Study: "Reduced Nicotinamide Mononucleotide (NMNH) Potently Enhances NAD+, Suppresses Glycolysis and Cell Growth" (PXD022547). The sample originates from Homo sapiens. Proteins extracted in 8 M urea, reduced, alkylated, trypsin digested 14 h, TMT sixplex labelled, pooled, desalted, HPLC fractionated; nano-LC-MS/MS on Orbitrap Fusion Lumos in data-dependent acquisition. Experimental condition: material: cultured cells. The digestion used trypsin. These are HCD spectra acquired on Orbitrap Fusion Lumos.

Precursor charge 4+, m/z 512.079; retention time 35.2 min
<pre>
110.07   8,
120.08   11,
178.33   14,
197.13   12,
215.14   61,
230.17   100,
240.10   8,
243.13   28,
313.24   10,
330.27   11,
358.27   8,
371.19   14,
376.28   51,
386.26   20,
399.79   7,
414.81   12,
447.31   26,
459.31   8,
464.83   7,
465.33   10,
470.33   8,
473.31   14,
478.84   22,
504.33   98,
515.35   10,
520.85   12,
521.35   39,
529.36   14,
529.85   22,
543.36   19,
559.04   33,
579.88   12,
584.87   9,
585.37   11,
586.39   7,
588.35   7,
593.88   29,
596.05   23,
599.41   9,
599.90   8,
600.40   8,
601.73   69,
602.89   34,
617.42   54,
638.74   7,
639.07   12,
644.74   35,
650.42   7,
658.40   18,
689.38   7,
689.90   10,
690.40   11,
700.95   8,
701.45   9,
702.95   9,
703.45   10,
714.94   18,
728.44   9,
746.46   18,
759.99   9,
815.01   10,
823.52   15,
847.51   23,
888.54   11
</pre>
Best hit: LEQIK(tmt)K(tmt)TELGAK(tmt)
Reliability: 0.99
Other contenders: none
Modifications: a TMT 6/10/11-plex tag on K5, a TMT 6/10/11-plex tag on K6 and a TMT 6/10/11-plex tag on K12
Molecular formula: C84[13C]12H168N19[15N]3O25
Intensity explained: 64%
Bonds covered: 11 of 11
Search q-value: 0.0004
From protein: Eukaryotic translation initiation factor 3 subunit A (EIF3A, Q14152)
Protein positions: 640-651
Protein's organism: Homo sapiens
Precursor neutral mass: 2044.287 Da
Residues whose order the peaks leave open: none
Peak identities:
<pre>
110.07   8 ?,
120.08   11 ?,
178.33   14 ?,
197.13   12 ?,
215.14   61 a(2),
230.17   100 tag ion,
240.10   8 ?,
243.13   28 b(2),
313.24   10 ?,
330.27   11 ?,
358.27   8 y(1)-H2O,
371.19   14 b(3),
376.28   51 y(1),
386.26   20 ?,
399.79   7 ?,
414.81   12 ?,
447.31   26 y(2),
459.31   8 int K(tmt)T,
464.83   7 ?,
465.33   10 ?,
470.33   8 ?,
473.31   14 ?,
478.84   22 ?,
504.33   98 y(3),
515.35   10 ?,
520.85   12 ?,
521.35   39 y(8) 3+,
529.36   14 ?,
529.85   22 ?,
543.36   19 ?,
559.04   33 y(9) 3+,
579.88   12 ?,
584.87   9 ?,
585.37   11 ?,
586.39   7 ?,
588.35   7 int K(tmt)TE,
593.88   29 y(7)-H2O 2+,
596.05   23 ?,
599.41   9 y(4)-H2O,
599.90   8 b(6) 2+,
600.40   8 b(6) 2+ isotope,
601.73   69 y(10) 3+,
602.89   34 y(7) 2+,
617.42   54 y(4),
638.74   7 ?,
639.07   12 ?,
644.74   35 y(11) 3+,
650.42   7 b(7) 2+,
658.40   18 ?,
689.38   7 ?,
689.90   10 ?,
690.40   11 ?,
700.95   8 ?,
701.45   9 ?,
702.95   9 ?,
703.45   10 ?,
714.94   18 b(8) 2+,
728.44   9 y(5)-H2O,
746.46   18 y(5),
759.99   9 ?,
815.01   10 ?,
823.52   15 b(5)-H2O,
847.51   23 y(6),
888.54   11 ?
</pre>